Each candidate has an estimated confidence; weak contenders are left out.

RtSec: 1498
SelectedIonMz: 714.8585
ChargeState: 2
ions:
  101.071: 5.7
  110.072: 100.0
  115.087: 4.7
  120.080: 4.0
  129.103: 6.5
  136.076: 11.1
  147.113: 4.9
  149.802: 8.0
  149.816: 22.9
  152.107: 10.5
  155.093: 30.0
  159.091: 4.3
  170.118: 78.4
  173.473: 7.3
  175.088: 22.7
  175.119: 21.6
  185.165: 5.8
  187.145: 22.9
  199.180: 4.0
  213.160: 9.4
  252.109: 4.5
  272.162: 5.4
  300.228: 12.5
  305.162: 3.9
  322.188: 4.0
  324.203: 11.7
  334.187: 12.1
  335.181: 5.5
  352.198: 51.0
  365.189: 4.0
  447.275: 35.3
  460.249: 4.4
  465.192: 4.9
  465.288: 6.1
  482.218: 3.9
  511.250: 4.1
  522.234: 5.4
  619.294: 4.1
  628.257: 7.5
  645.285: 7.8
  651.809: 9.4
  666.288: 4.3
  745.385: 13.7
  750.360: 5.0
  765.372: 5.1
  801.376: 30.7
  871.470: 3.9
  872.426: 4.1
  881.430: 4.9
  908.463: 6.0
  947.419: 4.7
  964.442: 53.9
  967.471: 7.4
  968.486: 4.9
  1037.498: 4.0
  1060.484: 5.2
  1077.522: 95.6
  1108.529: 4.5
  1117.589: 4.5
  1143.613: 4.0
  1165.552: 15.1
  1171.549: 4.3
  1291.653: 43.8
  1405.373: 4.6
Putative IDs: {"HK(hib)LYGVYC(cam)FR": "high"}
Mods: hydroxyisobutyrylation on K2 and carbamidomethylation on C8 | Error: +0.3 ppm | Explained intensity: 56% | Bond coverage: 8 of 9 | Source protein: Hyaluronan and proteoglycan link protein 1 (Hapln1, Q9QUP5) | Location: 344-353 | Measured neutral mass: 1427.702 Da | Order not fixed by the main ion series: G5-V6
Labelled peaks:
110.072: imm(H)
120.080: imm(F)
136.076: imm(Y)
175.119: y1
305.162: y2-NH3
322.188: y2
324.203: a2
334.187: b2-H2O
352.198: b2
447.275: b3-H2O
465.192: y3-NH3
465.288: b3
482.218: y3
619.294: b9-NH3^2
628.257: y4-NH3
645.285: y4
801.376: y6
947.419: y7-NH3
964.442: y7
1060.484: y8-NH3
1077.522: y8
1291.653: y9

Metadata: Sampled organism(s): Mus musculus. Digestion was done with trypsin. Fragment spectra were generated by HCD and measured on Q Exactive Plus.